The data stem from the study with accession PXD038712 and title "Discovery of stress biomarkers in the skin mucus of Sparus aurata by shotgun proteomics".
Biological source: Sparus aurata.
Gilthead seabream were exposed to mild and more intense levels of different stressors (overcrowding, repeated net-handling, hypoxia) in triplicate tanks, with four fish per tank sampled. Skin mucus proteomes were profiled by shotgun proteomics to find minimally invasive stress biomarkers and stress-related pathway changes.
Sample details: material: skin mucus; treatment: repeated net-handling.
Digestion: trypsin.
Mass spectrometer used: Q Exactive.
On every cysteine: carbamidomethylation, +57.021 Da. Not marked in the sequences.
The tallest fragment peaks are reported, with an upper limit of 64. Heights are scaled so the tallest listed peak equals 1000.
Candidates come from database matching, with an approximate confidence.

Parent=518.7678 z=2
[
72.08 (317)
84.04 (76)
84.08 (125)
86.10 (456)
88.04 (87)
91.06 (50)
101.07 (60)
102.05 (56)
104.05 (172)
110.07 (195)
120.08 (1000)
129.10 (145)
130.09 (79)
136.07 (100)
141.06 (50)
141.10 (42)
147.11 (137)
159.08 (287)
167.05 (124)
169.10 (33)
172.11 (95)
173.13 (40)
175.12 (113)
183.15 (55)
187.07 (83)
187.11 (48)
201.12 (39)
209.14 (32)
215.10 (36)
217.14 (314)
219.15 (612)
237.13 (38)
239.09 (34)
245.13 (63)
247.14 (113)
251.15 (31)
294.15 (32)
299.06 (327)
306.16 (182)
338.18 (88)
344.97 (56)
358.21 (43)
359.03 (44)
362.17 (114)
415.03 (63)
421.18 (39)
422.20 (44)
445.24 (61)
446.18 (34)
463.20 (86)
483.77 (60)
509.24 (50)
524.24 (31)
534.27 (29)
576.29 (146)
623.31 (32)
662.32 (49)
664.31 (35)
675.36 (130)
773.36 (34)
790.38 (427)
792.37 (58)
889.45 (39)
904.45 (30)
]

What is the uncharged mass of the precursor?
Evaluating 2 × (m/z − 1.00728) gives 1035.521 Da.

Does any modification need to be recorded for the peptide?
The answer is no.

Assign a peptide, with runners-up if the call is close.
1. FVDVLCQR: very high

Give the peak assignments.
Imm-F (120.08), a2 (219.15), Imm-L/I (86.10), y6 (790.38), Imm-V (72.08), y4 (576.29), y5 (675.36), b3 (362.17), y1 (175.12), b2 (247.14), y5^2 (338.18), Imm-D (88.04), y3 (463.20), Imm-Q-17 (84.04), Imm-Q (101.07), internal-VD-28 (187.11), y7 (889.45), internal-VD (215.10), y6-17 (773.36), y3-17 (446.18)
Probably co-isolated: DASLHVFSDASGAM(+15.99)K (3+), giving y1 (147.11), b2 (187.07), y2 (294.15), y4 (422.20), y5 (509.24), b5 (524.24), b6 (623.31)